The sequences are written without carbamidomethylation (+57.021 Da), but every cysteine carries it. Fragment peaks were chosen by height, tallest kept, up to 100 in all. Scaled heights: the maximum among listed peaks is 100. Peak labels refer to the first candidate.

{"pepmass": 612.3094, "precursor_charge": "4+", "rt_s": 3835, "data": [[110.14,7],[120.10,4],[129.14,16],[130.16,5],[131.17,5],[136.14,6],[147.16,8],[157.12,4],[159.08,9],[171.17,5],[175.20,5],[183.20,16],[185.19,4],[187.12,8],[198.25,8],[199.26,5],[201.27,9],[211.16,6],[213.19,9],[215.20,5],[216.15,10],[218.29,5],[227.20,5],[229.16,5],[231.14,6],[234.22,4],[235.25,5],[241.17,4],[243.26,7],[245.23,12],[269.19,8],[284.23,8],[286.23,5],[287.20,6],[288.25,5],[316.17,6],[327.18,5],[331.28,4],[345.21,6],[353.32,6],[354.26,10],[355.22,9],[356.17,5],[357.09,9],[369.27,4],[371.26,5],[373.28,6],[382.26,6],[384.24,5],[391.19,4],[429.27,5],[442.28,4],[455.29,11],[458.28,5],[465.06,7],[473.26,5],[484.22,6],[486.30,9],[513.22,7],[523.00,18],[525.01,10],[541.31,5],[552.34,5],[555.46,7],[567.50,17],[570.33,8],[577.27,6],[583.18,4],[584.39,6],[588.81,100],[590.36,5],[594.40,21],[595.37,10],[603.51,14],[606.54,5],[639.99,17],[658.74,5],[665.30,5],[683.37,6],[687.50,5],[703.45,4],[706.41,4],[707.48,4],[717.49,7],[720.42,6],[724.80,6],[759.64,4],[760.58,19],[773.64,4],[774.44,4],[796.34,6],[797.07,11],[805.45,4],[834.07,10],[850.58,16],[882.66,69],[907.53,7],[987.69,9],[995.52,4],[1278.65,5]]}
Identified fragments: 110.14 [imm. H]; 129.14 [b2+ or y1-H2O+]; 136.14 [imm. Y]; 147.16 [y1+]; 201.27 [y2-NH3+]; 216.15 [b3+]; 218.29 [y2+]; 287.20 [b4+]; 331.28 [y3+]; 455.29 [b6-H2O+]; 473.26 [b6+]; 523.00 [y9++]; 570.33 [b7+]; 588.81 [y16+++]; 639.99 [y11++]; 665.30 [b8-H2O+]; 683.37 [b8+]; 760.58 [y14++]; 797.07 [b17-H2O++ or y23+++]; 834.07 [y15++]; 882.66 [y16++]; 907.53 [y8+]; 987.69 [y18++]; 1278.65 [y11+]
Proposed sequence: GASAGEPIPM(+15.99)AGIPHHAVENYLAK
Estimated probability: 0.99
Modifications: oxidation on M10; Precursor mass error: -1.1 ppm; Explained intensity: 43%; Bonds covered: 13 of 23; Measured neutral mass: 2445.208 Da; Stretches of unproven order: G1-S3, G5-E6, A11-I13, P14-H15, A17-Y21

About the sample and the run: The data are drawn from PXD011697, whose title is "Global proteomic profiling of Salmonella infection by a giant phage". Conditions of this sample: organism: Salmonella enterica serovar Typhimurium; material: cells; medium: M9CA medium with glucose. Digest: trypsin. The mass spectrometer used for acquisition was Orbitrap Fusion Lumos. Fragment m/z values are accurate only to about 0.5.